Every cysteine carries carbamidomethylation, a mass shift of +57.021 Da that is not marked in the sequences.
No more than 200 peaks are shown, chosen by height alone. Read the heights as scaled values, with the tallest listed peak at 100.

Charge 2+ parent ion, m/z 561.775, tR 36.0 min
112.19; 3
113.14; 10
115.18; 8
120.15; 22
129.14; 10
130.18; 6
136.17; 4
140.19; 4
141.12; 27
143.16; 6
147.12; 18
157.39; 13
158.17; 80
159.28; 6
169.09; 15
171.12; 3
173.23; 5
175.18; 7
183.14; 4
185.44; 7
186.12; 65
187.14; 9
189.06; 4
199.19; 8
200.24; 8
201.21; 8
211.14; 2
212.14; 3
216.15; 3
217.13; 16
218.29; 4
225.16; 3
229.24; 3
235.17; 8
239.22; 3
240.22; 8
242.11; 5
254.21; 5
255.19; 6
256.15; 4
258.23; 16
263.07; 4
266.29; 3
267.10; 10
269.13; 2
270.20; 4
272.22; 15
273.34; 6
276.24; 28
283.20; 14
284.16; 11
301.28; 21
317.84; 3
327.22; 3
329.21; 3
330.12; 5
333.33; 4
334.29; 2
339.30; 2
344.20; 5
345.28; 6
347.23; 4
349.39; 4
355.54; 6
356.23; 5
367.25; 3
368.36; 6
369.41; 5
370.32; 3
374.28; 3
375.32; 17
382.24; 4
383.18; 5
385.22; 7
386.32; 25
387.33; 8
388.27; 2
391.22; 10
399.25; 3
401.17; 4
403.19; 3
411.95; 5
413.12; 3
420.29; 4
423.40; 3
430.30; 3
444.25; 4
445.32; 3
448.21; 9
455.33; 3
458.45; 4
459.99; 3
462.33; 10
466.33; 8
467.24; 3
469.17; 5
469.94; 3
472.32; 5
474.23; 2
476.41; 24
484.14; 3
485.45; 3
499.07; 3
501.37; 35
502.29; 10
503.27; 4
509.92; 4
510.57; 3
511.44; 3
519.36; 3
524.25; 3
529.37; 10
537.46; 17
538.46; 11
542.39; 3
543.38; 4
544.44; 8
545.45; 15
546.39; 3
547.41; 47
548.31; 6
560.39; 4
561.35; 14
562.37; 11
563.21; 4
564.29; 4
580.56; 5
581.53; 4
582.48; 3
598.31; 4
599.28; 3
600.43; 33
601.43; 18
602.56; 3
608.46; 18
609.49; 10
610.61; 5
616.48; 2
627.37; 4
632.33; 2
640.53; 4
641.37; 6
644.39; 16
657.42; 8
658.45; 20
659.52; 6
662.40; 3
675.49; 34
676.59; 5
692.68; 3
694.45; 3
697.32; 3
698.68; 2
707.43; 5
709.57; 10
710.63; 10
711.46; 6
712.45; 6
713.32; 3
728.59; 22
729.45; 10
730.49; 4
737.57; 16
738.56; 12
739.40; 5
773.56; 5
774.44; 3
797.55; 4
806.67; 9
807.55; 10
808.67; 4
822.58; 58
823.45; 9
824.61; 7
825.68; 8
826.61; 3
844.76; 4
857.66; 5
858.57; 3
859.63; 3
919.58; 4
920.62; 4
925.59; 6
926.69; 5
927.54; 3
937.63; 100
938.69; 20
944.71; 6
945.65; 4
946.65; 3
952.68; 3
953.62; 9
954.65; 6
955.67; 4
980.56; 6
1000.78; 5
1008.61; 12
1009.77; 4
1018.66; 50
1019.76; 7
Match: NADFQATVEK (confidence 0.99)
Mods: none
Formula: C48H75N13O18
Calculated mass: 1121.5353 Da
Intensity explained: 38%
Residues whose order the peaks leave open: none
Fragment matches:
120.15 → Imm-F
129.14 → y(1)-H2O
147.12 → y(1)
158.17 → a(2)
169.09 → b(2)-NH3
186.12 → b(2)
258.23 → y(2)-H2O
276.24 → y(2)
283.20 → b(3)-H2O
301.28 → b(3)
375.32 → y(3)
420.29 → a(4)
430.30 → b(4)-H2O
448.21 → b(4)
476.41 → y(4)
529.37 → y(5)-H2O
547.41 → y(5)
657.42 → y(6)-H2O
658.45 → y(6)-NH3
659.52 → y(6)-NH3 13C
675.49 → y(6)
676.59 → y(6) 13C
822.58 → y(7)
823.45 → y(7) 13C
919.58 → y(8)-H2O
937.63 → y(8)
938.69 → y(8) 13C
1008.61 → y(9)
1009.77 → y(9) 13C

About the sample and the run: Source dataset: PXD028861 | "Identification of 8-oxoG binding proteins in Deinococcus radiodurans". The sample was prepared from Deinococcus radiodurans R1 = ATCC 13939 = DSM 20539. Experimental condition: strain: R1 (ATCC 13939); material: whole-cell lysate; genotype: wild type; treatment: 8-oxoG-modified RNA bait; medium: TGY; time: harvested at OD600 0.8; extract: RNA affinity pull-down eluate. For digestion, trypsin was used. For these spectra the fragmentation method was HCD. The fragment scans are low resolution (about ±0.5 m/z).